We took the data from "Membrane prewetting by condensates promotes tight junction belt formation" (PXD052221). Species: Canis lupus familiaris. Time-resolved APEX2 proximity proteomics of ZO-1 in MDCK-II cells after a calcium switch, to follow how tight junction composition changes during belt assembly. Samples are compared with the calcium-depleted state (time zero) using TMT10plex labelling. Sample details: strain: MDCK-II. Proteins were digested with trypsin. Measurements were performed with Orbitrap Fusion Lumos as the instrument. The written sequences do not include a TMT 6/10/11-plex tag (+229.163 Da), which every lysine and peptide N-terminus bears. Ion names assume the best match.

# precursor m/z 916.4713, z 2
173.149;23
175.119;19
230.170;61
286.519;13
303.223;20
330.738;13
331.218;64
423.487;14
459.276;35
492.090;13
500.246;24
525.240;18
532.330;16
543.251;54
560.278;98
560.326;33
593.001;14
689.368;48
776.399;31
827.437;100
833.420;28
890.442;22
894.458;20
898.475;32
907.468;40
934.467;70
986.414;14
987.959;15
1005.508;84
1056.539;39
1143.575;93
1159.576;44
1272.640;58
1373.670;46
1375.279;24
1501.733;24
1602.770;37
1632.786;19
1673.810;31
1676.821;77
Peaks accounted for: 175.12 is y1; 230.17 is whole tag; 303.22 is a1; 331.22 is b1; 459.28 is b2; 532.33 is a3; 543.25 is y6-NH3; 560.28 is y6; 560.33 is b3; 689.37 is b4; 776.40 is b5; 827.44 is y9; 833.42 is b6; 898.48 is y10; 907.47 is parent-H2O++; 934.47 is b7; 1005.51 is b8; 1056.54 is y12; 1143.58 is y13; 1159.58 is b10; 1373.67 is y15; 1501.73 is y16
Match: TQTESGTAPGIPSGGSR
Posterior probability: 0.99
Elemental formula: C72[13C]4H127N22[15N]O29
Monoisotopic mass: 1830.9275 Da
Precursor mass error: +0.3 ppm
Bonds covered: 11 of 16
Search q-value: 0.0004
Observed mass: 1830.928 Da